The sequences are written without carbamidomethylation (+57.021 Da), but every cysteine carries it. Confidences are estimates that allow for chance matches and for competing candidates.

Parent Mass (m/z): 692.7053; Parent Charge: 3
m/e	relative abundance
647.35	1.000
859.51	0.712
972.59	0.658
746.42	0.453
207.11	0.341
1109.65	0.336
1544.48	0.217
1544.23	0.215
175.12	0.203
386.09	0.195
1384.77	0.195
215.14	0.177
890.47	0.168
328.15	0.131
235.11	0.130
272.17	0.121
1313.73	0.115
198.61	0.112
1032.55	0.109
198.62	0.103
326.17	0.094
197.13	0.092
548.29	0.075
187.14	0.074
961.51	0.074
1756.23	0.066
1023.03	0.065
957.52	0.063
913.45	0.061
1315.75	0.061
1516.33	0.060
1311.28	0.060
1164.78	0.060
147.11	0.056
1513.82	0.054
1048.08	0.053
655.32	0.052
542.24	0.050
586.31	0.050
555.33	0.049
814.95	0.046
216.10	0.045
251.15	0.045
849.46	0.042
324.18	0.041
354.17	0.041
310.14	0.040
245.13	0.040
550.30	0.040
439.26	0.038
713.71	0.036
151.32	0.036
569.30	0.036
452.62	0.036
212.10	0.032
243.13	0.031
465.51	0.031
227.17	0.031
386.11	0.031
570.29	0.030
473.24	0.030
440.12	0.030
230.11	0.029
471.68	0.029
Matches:
#1 YANTLEAGFHLLVPFIDR | very strong, 99%
Monoisotopic mass: 2075.0840 Da
Error: +4.8 ppm
Intensity explained: 63%
Bonds covered: 11 of 17
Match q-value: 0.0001
Measured neutral mass: 2075.094 Da
Identified fragments: y1 175.12, TL-CO internal 187.14, VP internal 197.13, a2 207.11, TL internal 215.14, NT internal 216.10, LL internal 227.17, b2 235.11, LE internal 243.13, PF internal 245.13, HL internal 251.15, y5++ 324.18, PFID internal 473.24, y4 550.30, y9++ 555.33, y5 647.35, y6 746.42, y7 859.51, y8 972.59, y9 1109.65, y11 1313.73, y12 1384.77, y13 1513.82

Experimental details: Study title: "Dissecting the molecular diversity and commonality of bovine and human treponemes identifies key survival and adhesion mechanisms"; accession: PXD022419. Experimental condition: organism: Treponema phagedenis; material: cell pellet. Proteins were subjected to digestion with trypsin. The instrument used was Q Exactive.